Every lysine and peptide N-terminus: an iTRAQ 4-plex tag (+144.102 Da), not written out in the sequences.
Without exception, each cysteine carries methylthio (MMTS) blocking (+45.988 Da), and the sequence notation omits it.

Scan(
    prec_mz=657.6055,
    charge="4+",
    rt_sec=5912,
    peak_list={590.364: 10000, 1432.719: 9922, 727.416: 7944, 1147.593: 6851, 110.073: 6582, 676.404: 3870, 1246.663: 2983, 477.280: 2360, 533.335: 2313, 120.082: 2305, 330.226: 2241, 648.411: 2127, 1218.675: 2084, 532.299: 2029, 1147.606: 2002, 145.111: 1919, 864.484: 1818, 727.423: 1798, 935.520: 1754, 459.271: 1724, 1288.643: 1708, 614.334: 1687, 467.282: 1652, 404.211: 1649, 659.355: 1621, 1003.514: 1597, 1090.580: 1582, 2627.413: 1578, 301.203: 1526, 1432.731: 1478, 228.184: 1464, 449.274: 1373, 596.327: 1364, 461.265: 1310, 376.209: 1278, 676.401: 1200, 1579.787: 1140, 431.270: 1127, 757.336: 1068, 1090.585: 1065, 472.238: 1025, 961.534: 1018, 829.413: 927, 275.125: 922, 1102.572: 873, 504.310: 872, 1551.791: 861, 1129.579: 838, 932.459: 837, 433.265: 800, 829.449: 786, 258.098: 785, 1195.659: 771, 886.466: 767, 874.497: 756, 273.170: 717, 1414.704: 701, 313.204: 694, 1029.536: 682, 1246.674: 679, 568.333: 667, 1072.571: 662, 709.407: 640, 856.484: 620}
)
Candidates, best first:
1. AGMKPTSEGVADFLAHHGKEL, probability 0.99
Mods: only the fixed ones; Chemical formula: C108[13C]9H187N30[15N]3O33S; Monoisotopic mass: 2626.3903 Da; Precursor error: +1.0 ppm; Share of listed intensity explained: 50%; Bonds covered: 16 of 20; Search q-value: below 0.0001; Measured neutral mass: 2626.393 Da
Marked peaks: 110.073 (imm. H); 120.082 (imm. F); 273.170 (b2); 376.209 (a3); 404.211 (b3); 459.271 (GKE internal); 461.265 (GMK internal); 467.282 (HGK internal); 533.335 (y3); 590.364 (y4); 596.327 (HGKE internal); 648.411 (a4); 659.355 (b11(2+)); 676.404 (b4); 709.407 (y5-H2O); 727.423 (y5); 856.484 (b6-H2O); 864.484 (y6); 874.497 (b6); 935.520 (y7); 961.534 (b7); 1072.571 (b8-H2O); 1090.580 (b8); 1129.579 (b9-H2O); 1147.606 (b9); 1195.659 (y9); 1218.675 (a10); 1246.674 (b10); 1414.704 (b12-H2O); 1432.731 (b12); 1579.787 (b13); 2627.413 (p)

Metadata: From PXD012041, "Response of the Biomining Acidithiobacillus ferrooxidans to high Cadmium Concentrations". Species sampled: Acidithiobacillus ferrooxidans ATCC 53993. Recorded for this sample: strain: ATCC 53993; material: cells; itraq mix: control (114), adapted to 100 mM CdSO4 (115), 60 min shock in 75 mM CdSO4 (116). The sample was digested using trypsin. Mass spectrometer: TripleTOF 5600.